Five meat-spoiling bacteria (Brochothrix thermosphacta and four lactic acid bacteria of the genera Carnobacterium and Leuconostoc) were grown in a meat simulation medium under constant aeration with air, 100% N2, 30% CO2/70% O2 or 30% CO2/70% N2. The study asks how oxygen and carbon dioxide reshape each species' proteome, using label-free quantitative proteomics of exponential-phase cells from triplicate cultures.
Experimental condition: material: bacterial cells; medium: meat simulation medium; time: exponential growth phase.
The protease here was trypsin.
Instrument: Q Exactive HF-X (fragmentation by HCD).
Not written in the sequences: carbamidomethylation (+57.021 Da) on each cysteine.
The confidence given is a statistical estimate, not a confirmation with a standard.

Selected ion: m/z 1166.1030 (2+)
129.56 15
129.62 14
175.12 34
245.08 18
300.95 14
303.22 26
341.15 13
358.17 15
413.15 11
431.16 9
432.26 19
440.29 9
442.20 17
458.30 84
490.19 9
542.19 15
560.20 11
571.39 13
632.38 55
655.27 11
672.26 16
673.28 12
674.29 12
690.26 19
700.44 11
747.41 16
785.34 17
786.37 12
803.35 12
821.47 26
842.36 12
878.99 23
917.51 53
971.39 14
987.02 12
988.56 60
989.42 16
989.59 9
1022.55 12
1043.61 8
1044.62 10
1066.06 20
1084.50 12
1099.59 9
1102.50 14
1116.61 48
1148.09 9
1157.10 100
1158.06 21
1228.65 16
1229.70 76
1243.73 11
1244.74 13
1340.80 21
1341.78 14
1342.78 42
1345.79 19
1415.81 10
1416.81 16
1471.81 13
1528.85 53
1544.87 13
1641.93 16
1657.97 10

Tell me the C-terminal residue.
R = arginine.

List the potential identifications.
#1 EASATDDLGEILQAGLDSIEKR [99%]

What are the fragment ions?
175.12 is y1 | 303.22 is y2 | 341.15 is b4-H2O | 432.26 is y3 | 442.20 is b5-H2O | 632.38 is y5 | 672.26 is b7-H2O | 690.26 is b7 | 747.41 is y6 | 785.34 is b8-H2O | 803.35 is b8 | 821.47 is y15(2+) | 842.36 is b9-H2O | 878.99 is y16(2+) | 917.51 is y8 | 971.39 is b10-H2O | 987.02 is y18(2+) | 988.56 is y9 | 989.42 is b10 | 1022.55 is y19(2+) | 1066.06 is y20(2+) | 1084.50 is b11-H2O | 1099.59 is y10-NH3 | 1102.50 is b11 | 1116.61 is y10 | 1157.10 is precursor-H2O(2+) | 1229.70 is y11 | 1342.78 is y12 | 1471.81 is y13 | 1528.85 is y14 | 1641.93 is y15

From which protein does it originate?
phosphoenolpyruvate--glycerone phosphotransferase (dhaL, A0AAW9K7H3, Carnobacterium maltaromaticum), residues 92 to 113.

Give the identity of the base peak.
m/z 1157.10, ion precursor-H2O(2+), the whole peptide after loss of water.

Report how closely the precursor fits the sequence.
theoretical_mz=1166.0874; error=+13.4 ppm.